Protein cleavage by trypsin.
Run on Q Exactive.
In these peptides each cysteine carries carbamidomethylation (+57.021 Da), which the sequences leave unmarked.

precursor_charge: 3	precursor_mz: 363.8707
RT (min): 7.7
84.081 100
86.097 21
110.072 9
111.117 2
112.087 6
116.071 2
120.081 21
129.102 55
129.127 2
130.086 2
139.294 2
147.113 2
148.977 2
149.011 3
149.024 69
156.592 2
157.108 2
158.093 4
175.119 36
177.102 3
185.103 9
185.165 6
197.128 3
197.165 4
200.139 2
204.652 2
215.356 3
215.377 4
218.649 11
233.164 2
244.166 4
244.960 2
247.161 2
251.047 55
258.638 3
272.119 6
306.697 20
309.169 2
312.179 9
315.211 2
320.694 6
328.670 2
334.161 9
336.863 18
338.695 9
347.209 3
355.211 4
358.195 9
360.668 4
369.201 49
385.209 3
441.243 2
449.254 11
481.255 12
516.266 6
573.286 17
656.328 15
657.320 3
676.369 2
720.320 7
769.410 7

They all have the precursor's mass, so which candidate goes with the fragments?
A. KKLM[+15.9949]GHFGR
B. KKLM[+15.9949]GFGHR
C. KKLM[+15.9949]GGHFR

Option B: KKLM[+15.9949]GFGHR. How many b and y ions match? 8 for A, 12 for B and 8 for C.

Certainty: confident
Marked peaks: 84.081 = imm. K-NH3 | 86.097 = imm. L/I | 110.072 = imm. H | 112.087 = imm. R-NH3 | 120.081 = imm. F | 129.102 = b2^2+ | 156.592 = y2^2+ | 157.108 = y1-H2O | 158.093 = y1-NH3 | 175.119 = y1 | 185.103 = y3^2+ | 258.638 = y4^2+ | 312.179 = y2 | 358.195 = precursor-NH3^3+ | 360.668 = y6^2+ | 369.201 = y3 | 449.254 = y8-CH4SO^2+ | 481.255 = y8^2+ | 516.266 = y4 | 573.286 = y5 | 656.328 = y6-CH4SO | 720.320 = y6 | 769.410 = y7-CH4SO